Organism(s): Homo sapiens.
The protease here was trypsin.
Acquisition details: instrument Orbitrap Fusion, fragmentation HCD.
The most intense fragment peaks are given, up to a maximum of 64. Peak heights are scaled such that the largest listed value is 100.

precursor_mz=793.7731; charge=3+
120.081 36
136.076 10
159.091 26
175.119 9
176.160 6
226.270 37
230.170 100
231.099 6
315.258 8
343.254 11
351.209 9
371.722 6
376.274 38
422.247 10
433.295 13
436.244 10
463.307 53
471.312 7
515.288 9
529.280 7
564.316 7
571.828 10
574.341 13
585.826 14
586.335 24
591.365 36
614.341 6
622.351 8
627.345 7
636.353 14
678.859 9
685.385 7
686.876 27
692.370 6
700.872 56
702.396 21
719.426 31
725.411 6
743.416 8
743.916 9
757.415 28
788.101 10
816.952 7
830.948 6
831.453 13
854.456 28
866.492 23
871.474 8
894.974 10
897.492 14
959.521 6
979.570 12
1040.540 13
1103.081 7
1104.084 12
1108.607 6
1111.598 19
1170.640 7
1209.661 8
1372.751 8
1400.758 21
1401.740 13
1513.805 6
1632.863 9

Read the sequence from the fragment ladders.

Precursor (3+) at m/z 793.7731: neutral mass 2378.297 Da.

The y ladder begins at 19.018 (water plus a proton) and is read from the C-terminus:
y1 376.274: +357.256 = K(+229.16)
y2 463.307: +87.033 = S
y3 591.365: +128.058 = Q
y4 719.426: +128.061 = Q
y5 866.492: +147.066 = F
y6 979.570: +113.078 = L/I
y7 1108.607: +129.037 = E
y8 1209.661: +101.054 = T
Beyond the last y ion, up to the whole peptide (MH+): 1169.64 = an unread stretch

b-ion ladder, read starting at the N-terminus, from a single proton (1.007):
b1 343.254: +342.247 = L/I with the terminal +229.16
b2 471.312: +128.058 = Q
b3 586.335: +115.023 = D
b5 871.474: +285.139 = a gap consistent with E + R, or V + W
b7 1170.640: +299.166 = a gap consistent with L/I + W
b(n) 1513.805: +343.165 = an unread stretch

Reading, N- to C-terminus: (+229.16)-LQD[285.139][299.166]TELFQQSK(+229.16) (unresolved stretches are given as masses). L = Leu or Ile.

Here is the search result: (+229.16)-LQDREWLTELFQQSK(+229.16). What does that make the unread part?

- RE: calculated 285.144, observed 285.139
- WL: calculated 299.163, observed 299.166
The whole peptide comes to 2378.300 Da, against 2378.297 measured.

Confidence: very strong, 99%
Labelled peaks: 120.081: imm F, 159.091: imm W, 230.170: whole tag, 231.099: int TE, 315.258: a1, 343.254: b1, 351.209: y4-H2O 2+, 371.722: b4 2+, 376.274: y1, 436.244: b5 2+, 463.307: y2, 471.312: b2, 529.280: b6 2+, 574.341: y3-NH3, 585.826: b7 2+, 586.335: b3, 591.365: y3, 627.345: b8-H2O 2+, 636.353: b8 2+, 692.370: b9-NH3 2+, 700.872: b9 2+, 702.396: y4-NH3, 719.426: y4, 725.411: b4-NH3, 757.415: b10 2+, 788.101: precursor-NH3 3+, 830.948: b11 2+, 854.456: b5-NH3, 866.492: y5, 871.474: b5, 894.974: b12 2+, 897.492: y12 2+, 979.570: y6, 1040.540: b6-NH3, 1108.607: y7, 1170.640: b7, 1209.661: y8, 1400.758: b9, 1513.805: b10